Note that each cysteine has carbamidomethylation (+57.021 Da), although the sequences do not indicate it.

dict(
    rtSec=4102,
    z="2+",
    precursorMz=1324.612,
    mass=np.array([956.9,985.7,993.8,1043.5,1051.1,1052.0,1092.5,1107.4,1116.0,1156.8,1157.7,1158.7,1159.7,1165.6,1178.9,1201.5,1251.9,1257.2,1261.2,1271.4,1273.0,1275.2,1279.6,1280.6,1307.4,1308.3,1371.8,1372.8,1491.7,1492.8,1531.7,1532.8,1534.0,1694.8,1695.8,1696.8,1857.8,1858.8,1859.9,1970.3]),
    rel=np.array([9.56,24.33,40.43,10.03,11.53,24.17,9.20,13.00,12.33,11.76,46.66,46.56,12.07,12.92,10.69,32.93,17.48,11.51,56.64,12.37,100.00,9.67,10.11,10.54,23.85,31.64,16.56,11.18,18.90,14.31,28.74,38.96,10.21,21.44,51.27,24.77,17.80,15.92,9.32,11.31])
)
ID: FTAVEDQYYCVDCYKNFVAKK (confident, 99%)
Elemental formula: C120H174N28O36S2 | Monoisotopic mass: 2647.2087 Da | Matched intensity: 38% | Backbone bonds with an ion: 8 of 20 | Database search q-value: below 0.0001 | Source protein: Four and a half LIM domains protein 1 (Fhl1, P97447) | Location: 200-220 | Protein's organism: Mus musculus | Neutral mass: 2647.209 Da
Marked peaks:
  1157.7 y9
  1273.0 y10
  1371.8 y11
  1531.7 y12
  1694.8 y13
  1857.8 y14
  993.8 y15^2
  1051.1 y16^2
  1491.7 b12
  1372.8 y11+i
  1492.8 b12+i
  1858.8 y14+i

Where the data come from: The specimen is from Mus musculus. The sample: strain: C57BL/6J; material: soleus muscle; treatment: hypergravity. Proteins were subjected to digestion with trypsin. Note that the instrument was LTQ Orbitrap Elite. MS2 resolution: low (0.5 m/z tolerance).